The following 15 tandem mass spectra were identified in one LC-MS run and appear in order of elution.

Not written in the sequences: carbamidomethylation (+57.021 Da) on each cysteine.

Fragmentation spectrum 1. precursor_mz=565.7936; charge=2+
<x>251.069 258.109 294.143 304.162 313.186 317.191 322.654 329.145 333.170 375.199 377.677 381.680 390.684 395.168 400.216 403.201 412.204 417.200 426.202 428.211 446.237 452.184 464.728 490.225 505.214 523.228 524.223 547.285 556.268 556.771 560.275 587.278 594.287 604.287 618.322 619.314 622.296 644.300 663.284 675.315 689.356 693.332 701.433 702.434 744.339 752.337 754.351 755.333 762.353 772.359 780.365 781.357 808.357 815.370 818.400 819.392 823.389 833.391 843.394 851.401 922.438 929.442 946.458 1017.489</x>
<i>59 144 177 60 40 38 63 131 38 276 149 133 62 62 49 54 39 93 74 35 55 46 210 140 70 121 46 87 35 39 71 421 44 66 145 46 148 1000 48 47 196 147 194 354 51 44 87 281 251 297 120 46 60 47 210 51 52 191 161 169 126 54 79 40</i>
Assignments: 313.186: b3 | 317.191: y3 | 446.237: y4 | 464.728: y9-H2O^2+ | 547.285: y5 | 618.322: y6 | 689.356: y7 | 818.400: y8 | 929.442: y9-NH3 | 946.458: y9 | 1017.489: y10
Best hit: LAQEAATEAAR (confidence 90%)
Precursor neutral mass: 1129.573 Da
Apparently also in the isolation window: EQHGAVASAAQGPDAER/3 at m/z 565.27, with 258.109: b2 | 304.162: y2 | 375.199: y3 | 395.168: b3 | 490.225: y4 | 523.228: b5 | 587.278: y5 | 622.296: b6 | 644.300: y6 | 693.332: b7 | 772.359: y7 | 780.365: b8 | 843.394: y8 | 851.401: b9 | 922.438: b10

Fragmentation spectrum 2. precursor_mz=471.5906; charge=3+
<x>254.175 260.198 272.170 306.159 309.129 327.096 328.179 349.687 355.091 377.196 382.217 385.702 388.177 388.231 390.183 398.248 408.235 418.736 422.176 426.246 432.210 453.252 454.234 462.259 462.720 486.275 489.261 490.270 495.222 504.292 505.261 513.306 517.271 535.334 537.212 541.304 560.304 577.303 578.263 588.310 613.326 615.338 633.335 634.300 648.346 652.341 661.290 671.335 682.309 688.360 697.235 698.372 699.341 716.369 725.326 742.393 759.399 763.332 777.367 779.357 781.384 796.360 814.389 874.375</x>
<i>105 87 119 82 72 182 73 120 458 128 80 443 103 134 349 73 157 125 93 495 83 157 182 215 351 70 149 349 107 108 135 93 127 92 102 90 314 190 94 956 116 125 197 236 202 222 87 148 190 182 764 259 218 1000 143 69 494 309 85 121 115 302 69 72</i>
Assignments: 418.736: b8^2+ | 453.252: b9-H2O^2+ | 462.259: b9^2+ | 489.261: y9^2+ | 490.270: y4 | 513.306: y5-CH4SO | 535.334: b5 | 577.303: y5 | 648.346: y6 | 777.367: y7
Best hit: VKHAVTEASPM(+15.99)VK (confidence 90%)
Precursor neutral mass: 1411.750 Da
Apparently also in the isolation window: RAPTPEEEQAMR/3 at m/z 472.23, with 306.159: y2 | 377.196: y3 | 426.246: b4 | 634.300: y5 | 652.341: b6 | 781.384: b7

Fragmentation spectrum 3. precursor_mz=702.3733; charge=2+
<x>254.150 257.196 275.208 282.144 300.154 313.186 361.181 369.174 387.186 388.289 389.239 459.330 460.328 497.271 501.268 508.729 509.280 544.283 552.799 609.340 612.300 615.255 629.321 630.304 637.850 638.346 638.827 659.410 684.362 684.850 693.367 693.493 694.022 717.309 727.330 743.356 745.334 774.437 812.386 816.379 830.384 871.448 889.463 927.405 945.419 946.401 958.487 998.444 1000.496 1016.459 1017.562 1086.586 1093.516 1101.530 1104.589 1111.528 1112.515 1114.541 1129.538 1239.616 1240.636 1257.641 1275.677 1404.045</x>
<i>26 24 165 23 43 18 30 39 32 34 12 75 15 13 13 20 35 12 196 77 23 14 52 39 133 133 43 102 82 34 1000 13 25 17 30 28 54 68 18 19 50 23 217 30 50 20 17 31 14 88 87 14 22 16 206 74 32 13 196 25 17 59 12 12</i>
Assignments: 257.196: y2-H2O | 275.208: y2 | 282.144: b3-H2O | 300.154: b3 | 369.174: b4-H2O | 387.186: b4 | 388.289: y3 | 459.330: y4 | 497.271: b5-H2O | 508.729: b10^2+ | 509.280: y9^2+ | 544.283: y10-NH3^2+ | 552.799: y10^2+ | 609.340: y11^2+ | 612.300: b6-H2O | 629.321: b12^2+ | 630.304: b6 | 637.850: y12^2+ | 638.346: y12^2+ isotope | 659.410: y6 | 693.367: prec-H2O^2+ | 727.330: b7-H2O | 745.334: b7 | 774.437: y7 | 816.379: b8 | 871.448: y8-H2O | 889.463: y8 | 927.405: b9-H2O | 945.419: b9 | 998.444: b10-H2O | 1016.459: b10 | 1017.562: y9 | 1086.586: y10-H2O | 1104.589: y10 | 1111.528: b11-H2O | 1112.515: b11-NH3 | 1129.538: b11 | 1239.616: b12-H2O | 1257.641: b12
Best hit: EGISKDDAEALKK (confidence 99%)
Precursor neutral mass: 1402.732 Da

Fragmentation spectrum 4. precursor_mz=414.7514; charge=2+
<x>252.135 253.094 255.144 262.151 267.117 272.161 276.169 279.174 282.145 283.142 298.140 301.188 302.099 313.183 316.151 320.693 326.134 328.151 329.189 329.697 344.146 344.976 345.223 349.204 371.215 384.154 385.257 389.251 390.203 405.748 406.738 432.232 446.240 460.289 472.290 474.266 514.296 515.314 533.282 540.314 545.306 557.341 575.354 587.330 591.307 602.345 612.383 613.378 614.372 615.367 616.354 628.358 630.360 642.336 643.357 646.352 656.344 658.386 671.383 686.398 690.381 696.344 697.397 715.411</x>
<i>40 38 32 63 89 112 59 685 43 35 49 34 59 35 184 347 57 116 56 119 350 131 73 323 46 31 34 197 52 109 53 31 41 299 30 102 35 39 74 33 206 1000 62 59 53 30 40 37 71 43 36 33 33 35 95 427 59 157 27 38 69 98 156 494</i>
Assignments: 272.161: b3 | 276.169: y2 | 279.174: y5^2+ | 320.693: y6-H2O^2+ | 329.697: y6^2+ | 349.204: y7-H2O^2+ | 389.251: y3 | 405.748: prec-H2O^2+ | 460.289: y4 | 540.314: y5-NH3 | 557.341: y5 | 658.386: y6 | 697.397: y7-H2O | 715.411: y7
Best hit: IGTPAITR (confidence 99%)
Precursor neutral mass: 827.488 Da

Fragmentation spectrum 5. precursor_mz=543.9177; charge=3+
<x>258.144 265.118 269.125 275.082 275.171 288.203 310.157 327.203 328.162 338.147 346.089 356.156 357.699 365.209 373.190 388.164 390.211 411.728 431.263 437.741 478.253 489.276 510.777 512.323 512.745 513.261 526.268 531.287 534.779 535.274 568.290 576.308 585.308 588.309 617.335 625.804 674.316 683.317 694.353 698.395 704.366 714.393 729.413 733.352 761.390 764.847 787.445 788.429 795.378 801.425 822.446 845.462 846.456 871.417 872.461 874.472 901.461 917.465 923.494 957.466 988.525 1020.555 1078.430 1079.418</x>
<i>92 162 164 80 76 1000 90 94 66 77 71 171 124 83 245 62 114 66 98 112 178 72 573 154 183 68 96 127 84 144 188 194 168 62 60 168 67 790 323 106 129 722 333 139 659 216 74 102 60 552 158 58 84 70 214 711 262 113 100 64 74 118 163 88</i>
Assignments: 265.118: b2 | 288.203: y2 | 327.203: internal PTK | 346.089: internal DDD | 411.728: y6^2+ | 510.777: y8^2+ | 531.287: y4 | 568.290: y9^2+ | 625.804: y10^2+ | 674.316: y11-H2O^2+ | 683.317: y11^2+ | 694.353: y5 | 733.352: internal PTKYQD | 764.847: y12^2+ | 822.446: y6 | 923.494: y7 | 1020.555: y8
Best hit: TYDDDPTKYQDLR (confidence 99%)
Precursor neutral mass: 1628.731 Da
Apparently also in the isolation window: GGTASPWGVQK/2 at m/z 544.28, with 275.171: y2 | 431.263: y4 | 714.393: y6 | 801.425: y7 | 872.461: y8

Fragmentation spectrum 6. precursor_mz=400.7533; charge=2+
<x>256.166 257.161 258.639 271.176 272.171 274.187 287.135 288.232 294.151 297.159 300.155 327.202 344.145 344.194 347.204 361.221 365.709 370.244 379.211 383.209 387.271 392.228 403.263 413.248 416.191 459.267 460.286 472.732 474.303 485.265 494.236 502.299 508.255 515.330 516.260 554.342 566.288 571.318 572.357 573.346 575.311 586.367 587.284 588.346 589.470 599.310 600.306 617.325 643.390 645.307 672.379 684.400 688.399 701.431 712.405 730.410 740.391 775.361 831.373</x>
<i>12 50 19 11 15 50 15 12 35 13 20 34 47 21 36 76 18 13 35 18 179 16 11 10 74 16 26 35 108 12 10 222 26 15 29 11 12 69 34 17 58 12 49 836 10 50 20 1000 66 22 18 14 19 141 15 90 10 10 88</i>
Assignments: 257.161: y2-NH3 | 274.187: y2 | 327.202: b3 | 344.194: y3-NH3 | 361.221: y3 | 474.303: y4 | 571.318: y5-NH3 | 588.346: y5 | 684.400: y6-NH3 | 701.431: y6
Best hit: VINLSVR (confidence 99%)
Precursor neutral mass: 799.492 Da
Apparently also in the isolation window: ALDDLVR/2 at m/z 401.23, with 300.155: b3 | 387.271: y3 | 502.299: y4 | 617.325: y5 | 730.410: y6

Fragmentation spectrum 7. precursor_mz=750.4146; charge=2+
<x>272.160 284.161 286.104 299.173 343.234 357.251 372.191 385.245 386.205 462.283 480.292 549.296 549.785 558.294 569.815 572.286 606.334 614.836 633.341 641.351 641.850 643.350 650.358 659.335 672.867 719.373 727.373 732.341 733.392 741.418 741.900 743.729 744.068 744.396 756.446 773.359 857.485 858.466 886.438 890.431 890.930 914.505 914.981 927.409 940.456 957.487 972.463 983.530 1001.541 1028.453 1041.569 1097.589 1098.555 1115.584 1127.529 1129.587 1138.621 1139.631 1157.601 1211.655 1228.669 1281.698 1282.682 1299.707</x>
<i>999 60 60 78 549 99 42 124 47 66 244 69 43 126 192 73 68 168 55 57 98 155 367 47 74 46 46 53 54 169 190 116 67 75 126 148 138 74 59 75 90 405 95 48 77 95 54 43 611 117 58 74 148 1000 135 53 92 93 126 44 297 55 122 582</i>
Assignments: 272.160: b3 | 299.173: internal ALN | 343.234: y3 | 357.251: a4 | 385.245: b4 | 386.205: internal ALNS | 462.283: y4-H2O | 480.292: y4 | 549.296: y10-H2O^2+ | 549.785: y10-NH3^2+ | 558.294: y10^2+ | 606.334: y11-NH3^2+ | 614.836: y11^2+ | 641.351: y12-H2O^2+ | 641.850: y12-NH3^2+ | 643.350: b7 | 650.358: y12^2+ | 727.373: b8-NH3 | 741.418: prec-H2O^2+ | 741.900: prec-NH3^2+ | 744.396: b8 | 756.446: y6 | 857.485: b9 | 914.505: y8 | 983.530: y9-H2O | 1001.541: y9 | 1097.589: y10-H2O | 1098.555: y10-NH3 | 1115.584: y10 | 1157.601: b11 | 1211.655: y11-NH3 | 1228.669: y11 | 1281.698: y12-H2O | 1282.682: y12-NH3 | 1299.707: y12
Best hit: TVALNSGTLYHPVK (confidence 99%)
Precursor neutral mass: 1498.815 Da

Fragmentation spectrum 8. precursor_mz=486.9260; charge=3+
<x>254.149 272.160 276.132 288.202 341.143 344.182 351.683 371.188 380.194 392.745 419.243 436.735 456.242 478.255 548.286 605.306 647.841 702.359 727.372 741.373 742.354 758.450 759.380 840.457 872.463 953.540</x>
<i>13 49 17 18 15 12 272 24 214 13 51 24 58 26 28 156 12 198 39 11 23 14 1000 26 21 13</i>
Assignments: 276.132: b2 | 647.841: y11-NH3^2+ | 727.372: y6 | 840.457: y7 | 953.540: y8
Best hit: FQTEIISDHIQK (confidence 90%)
Precursor neutral mass: 1457.756 Da
Apparently also in the isolation window: TLGPGEMLR/2 at m/z 487.26, with 272.160: b3 | 288.202: y2 | 419.243: y3 | 548.286: y4 | 605.306: y5 | 702.359: y6 | 759.380: y7 | 872.463: y8

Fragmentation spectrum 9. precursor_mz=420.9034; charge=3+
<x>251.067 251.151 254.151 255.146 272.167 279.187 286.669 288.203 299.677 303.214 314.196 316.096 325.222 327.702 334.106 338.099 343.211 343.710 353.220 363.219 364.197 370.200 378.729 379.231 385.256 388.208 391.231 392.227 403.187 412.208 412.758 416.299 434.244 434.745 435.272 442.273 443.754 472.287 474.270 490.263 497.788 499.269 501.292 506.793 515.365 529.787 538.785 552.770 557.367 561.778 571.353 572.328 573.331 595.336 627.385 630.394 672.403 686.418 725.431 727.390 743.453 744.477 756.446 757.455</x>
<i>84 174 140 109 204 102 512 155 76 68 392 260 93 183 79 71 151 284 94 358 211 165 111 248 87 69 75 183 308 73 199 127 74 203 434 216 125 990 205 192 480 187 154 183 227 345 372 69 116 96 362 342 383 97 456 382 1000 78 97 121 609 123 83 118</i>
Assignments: 303.214: y2 | 416.299: y3 | 442.273: y8-CH4SO^2+ | 474.270: y8^2+ | 515.365: y4 | 529.787: y9-H2O^2+ | 595.336: y10^2+ | 630.394: y5
Best hit: ALEGM(+15.99)LDVLRK (confidence 90%)
Precursor neutral mass: 1259.688 Da

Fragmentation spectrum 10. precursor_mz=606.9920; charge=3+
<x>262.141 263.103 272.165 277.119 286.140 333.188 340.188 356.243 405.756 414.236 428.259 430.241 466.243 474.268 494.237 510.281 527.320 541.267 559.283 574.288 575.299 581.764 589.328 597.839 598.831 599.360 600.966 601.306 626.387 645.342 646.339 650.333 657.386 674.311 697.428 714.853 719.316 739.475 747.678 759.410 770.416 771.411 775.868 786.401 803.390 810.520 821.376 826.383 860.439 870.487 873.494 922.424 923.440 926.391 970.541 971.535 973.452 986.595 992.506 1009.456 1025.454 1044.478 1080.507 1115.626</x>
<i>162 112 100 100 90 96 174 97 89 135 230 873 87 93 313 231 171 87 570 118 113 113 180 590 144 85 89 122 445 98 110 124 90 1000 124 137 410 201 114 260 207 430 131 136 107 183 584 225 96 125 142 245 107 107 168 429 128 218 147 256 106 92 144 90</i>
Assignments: 263.103: internal FD | 286.140: internal GEV | 333.188: y3 | 405.756: b8^2+ | 414.236: internal VKGE | 430.241: y4 | 527.320: b5 | 541.267: y5-H2O | 559.283: y5 | 601.306: prec-NH3^3+ | 626.387: b6 | 674.311: y6 | 739.475: b7 | 770.416: b15-H2O^2+ | 810.520: b8 | 821.376: y7 | 922.424: y8 | 1009.456: y9 | 1080.507: y10
Best hit: LVKGEVIASTFDEPASR (confidence 99%)
Precursor neutral mass: 1817.954 Da

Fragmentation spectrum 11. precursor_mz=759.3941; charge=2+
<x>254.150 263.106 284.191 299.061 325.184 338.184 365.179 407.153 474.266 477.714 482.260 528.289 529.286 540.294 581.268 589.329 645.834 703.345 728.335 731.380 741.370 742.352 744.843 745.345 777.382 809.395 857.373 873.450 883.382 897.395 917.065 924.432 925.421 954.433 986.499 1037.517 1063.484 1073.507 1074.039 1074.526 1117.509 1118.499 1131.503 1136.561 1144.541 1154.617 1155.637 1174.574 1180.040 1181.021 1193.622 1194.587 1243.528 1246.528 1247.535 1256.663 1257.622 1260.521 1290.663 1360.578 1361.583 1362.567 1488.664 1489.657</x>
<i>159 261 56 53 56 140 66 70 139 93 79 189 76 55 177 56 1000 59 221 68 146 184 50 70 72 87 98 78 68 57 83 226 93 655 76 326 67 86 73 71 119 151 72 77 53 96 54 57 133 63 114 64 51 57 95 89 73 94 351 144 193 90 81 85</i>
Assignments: 254.150: internal PGV | 325.184: b3 | 365.179: b4-NH3 | 482.260: internal PGVLD | 645.834: y12^2+ | 809.395: y7 | 924.432: y8 | 1037.517: y9 | 1136.561: y10 | 1193.622: y11 | 1290.663: y12
Best hit: INPGVLDEEAYGLK (confidence 90%)
Precursor neutral mass: 1516.774 Da
Apparently also in the isolation window: AVITQCPHCFNTIKNEYPEFGGEYR/4 at m/z 758.35, with 338.184: y2 | 581.268: y5 | 728.335: y6 | 954.433: y8 | 1360.578: y11

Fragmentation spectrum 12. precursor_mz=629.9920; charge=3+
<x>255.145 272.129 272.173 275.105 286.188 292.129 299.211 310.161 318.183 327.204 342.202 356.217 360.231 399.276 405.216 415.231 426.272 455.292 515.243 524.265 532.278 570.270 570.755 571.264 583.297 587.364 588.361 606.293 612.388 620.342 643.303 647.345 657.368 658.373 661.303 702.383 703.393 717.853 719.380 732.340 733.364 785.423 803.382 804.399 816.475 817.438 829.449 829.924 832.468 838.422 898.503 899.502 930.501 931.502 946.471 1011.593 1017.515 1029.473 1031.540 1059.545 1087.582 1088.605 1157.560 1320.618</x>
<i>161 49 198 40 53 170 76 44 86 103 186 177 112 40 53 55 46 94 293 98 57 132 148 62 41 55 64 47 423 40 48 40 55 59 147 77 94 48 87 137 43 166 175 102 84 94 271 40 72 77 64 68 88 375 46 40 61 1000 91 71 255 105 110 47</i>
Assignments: 342.202: b3 | 356.217: internal LEL | 405.216: internal LYQ | 455.292: b4 | 515.243: y9^2+ | 570.270: y10-H2O^2+ | 570.755: y10-NH3^2+ | 643.303: y5-H2O | 661.303: y5 | 732.340: y6 | 803.382: y7 | 838.422: y14^2+ | 1029.473: y9 | 1320.618: y11
Best hit: VLELLYQPEAAGEYHR (confidence 99%)
Precursor neutral mass: 1886.954 Da

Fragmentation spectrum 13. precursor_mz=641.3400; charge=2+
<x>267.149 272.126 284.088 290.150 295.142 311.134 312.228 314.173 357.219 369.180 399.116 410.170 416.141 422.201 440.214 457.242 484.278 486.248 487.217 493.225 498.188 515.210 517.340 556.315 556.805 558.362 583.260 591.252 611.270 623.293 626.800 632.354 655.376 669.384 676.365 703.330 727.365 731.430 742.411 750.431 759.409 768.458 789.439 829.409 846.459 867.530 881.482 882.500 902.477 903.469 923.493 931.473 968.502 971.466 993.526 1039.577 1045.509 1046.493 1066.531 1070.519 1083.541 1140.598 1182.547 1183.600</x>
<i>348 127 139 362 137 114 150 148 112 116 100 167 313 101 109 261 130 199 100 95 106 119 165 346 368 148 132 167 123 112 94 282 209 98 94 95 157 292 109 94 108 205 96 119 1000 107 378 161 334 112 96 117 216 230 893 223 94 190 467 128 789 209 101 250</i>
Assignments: 314.173: b3 | 881.482: y7 | 968.502: y8 | 1083.541: y9
Best hit: VVDSPFLDYVK (confidence 90%)
Precursor neutral mass: 1280.665 Da
Apparently also in the isolation window: AAFFDVDGTLVK/2 at m/z 641.84, with 290.150: b3 | 731.430: y7 | 846.459: y8 | 993.526: y9 | 1140.598: y10

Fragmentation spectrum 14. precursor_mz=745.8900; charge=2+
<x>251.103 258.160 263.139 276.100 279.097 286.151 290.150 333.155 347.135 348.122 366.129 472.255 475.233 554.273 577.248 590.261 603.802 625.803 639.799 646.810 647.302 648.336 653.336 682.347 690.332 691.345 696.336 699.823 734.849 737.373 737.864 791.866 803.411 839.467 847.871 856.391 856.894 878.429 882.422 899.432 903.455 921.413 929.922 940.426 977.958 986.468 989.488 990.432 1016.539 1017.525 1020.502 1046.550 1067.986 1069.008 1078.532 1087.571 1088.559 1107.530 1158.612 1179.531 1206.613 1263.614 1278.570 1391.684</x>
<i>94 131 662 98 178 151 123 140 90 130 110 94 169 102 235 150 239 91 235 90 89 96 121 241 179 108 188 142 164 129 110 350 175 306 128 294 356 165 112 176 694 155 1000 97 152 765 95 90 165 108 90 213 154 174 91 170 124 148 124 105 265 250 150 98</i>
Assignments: 333.155: b3 | 475.233: b5 | 653.336: y12^2+ | 737.373: prec-NH3^2+ | 903.455: y8 | 1016.539: y9 | 1087.571: y10 | 1158.612: y11
Best hit: GQFAAIPM(+15.99)NLLGDK (confidence 90%)
Precursor neutral mass: 1489.765 Da

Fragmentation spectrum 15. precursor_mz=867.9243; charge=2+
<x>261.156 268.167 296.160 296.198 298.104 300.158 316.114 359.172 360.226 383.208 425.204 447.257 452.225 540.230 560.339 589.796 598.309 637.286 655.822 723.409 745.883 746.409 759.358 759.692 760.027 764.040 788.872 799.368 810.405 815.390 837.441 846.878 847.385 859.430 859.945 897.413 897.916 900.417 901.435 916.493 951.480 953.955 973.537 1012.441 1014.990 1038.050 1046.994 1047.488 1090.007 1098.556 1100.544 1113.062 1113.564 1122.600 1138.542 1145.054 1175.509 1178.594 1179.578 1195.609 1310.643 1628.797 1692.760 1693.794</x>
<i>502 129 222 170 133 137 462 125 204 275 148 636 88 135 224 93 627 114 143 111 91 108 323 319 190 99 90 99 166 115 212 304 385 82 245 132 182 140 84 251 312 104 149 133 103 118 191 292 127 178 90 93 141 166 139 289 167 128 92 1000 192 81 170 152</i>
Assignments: 261.156: y2 | 268.167: a3 | 296.160: b3 | 298.104: internal AED-H2O | 316.114: internal AED | 359.172: internal PFN | 360.226: y3 | 425.204: b4 | 447.257: y4 | 540.230: b5 | 560.339: y5 | 589.796: y10-NH3^2+ | 598.309: y10^2+ | 637.286: b6 | 655.822: y11^2+ | 723.409: y6 | 837.441: y7 | 951.480: y8 | 1012.441: b9 | 1098.556: y9 | 1175.509: b10 | 1178.594: y10-NH3 | 1195.609: y10 | 1310.643: y11
Best hit: (-17.03)-QLAEDPFNNYLSVNK (confidence 99%)
Precursor neutral mass: 1733.834 Da

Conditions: Enzyme used for proteolysis: trypsin. Acquisition: HCD on Orbitrap Exploris 480.